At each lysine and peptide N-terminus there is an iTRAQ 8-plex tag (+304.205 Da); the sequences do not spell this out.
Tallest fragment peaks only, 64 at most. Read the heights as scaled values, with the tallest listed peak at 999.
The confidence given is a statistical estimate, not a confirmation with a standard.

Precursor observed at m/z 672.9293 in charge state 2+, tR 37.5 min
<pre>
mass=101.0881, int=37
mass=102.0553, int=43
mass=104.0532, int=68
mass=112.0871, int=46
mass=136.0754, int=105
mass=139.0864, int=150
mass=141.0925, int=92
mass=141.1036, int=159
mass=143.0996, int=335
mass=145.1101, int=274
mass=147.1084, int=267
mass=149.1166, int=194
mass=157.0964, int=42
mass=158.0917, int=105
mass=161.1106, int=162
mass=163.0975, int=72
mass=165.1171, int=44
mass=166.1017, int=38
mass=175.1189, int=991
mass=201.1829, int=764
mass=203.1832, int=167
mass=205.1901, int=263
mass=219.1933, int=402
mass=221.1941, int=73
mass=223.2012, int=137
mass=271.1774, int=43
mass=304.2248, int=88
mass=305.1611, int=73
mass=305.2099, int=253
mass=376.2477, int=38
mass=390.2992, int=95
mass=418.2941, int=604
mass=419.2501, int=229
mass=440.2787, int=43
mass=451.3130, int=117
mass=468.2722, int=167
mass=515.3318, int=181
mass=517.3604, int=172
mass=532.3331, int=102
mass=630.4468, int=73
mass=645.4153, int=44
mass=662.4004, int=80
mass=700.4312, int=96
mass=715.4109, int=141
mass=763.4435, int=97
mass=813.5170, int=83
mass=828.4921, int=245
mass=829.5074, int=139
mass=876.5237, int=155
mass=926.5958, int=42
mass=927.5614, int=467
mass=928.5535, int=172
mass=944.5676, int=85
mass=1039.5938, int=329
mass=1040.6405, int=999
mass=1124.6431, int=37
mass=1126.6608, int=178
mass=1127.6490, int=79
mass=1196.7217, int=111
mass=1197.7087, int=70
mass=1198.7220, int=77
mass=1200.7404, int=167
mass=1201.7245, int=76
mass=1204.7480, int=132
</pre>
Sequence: LVLAENLLR
How sure: 0.99
Cleavages seen: 6 of 8
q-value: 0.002
Source protein: BCL2-associated athanogene 6 (A0A3Q1G8X0)
Protein positions: 185-193
Precursor neutral mass: 1343.844 Da
Peak annotations: immonium E 102.0553, immonium R-NH3 112.0871, y1-NH3 158.0917, y1 175.1189, y2-NH3 271.1774, intact tag 305.2099, a1 390.2992, b1 418.2941, y4 515.3318, b2 517.3604, b3 630.4468, y6 715.4109, y7 828.4921, y8 927.5614, b6 944.5676, b7-NH3 1040.6405

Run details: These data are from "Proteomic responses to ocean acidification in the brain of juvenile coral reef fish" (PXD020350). Source organism: Acanthochromis polyacanthus. Recorded for this sample: material: whole brain; time: juvenile, 5 weeks old; extract: protein, tryptic peptides, SCX fractionated; mixed channels: control and elevated CO2 (short-term, long-term, inter-generational) for sensitive and tolerant parental phenotypes. The protease used was trypsin. Instrument of acquisition: Q Exactive HF.